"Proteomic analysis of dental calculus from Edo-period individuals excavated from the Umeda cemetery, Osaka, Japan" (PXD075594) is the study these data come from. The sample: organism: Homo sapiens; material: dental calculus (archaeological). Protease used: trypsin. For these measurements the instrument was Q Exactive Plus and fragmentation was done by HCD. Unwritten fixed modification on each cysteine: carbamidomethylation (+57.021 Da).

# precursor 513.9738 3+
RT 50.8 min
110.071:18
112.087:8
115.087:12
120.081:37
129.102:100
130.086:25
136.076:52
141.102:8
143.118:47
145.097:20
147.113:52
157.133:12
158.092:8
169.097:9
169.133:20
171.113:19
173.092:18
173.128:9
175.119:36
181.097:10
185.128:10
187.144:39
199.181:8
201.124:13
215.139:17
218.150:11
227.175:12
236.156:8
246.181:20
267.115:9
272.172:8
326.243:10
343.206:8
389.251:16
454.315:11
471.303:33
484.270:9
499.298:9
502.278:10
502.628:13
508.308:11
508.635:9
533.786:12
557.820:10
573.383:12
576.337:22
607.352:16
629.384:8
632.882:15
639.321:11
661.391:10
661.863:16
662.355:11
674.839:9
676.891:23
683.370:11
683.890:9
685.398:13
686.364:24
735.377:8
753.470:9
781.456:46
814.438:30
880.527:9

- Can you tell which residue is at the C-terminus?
  R, that is, arginine.

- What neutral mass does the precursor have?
  From (m/z − 1.00728) × 3 we get 1538.900 Da.

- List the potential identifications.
  1. GLRVARANEALLTR (confidence 0.99)

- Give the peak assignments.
  112.09 (imm(R-NH3)); 143.12 (a2); 158.09 (y1-NH3); 171.11 (b2); 175.12 (y1); 389.25 (y3); 484.27 (b9^2); 508.31 (parent-NH3^3); 557.82 (y10^2); 576.34 (b11^2); 607.35 (y11^2); 632.88 (b12^2); 676.89 (y12-NH3^2); 685.40 (y12^2)

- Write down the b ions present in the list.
  b2, b9, b11 and b12.

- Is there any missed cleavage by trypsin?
  Cleavage did not occur after R3 and R6; the total is 2.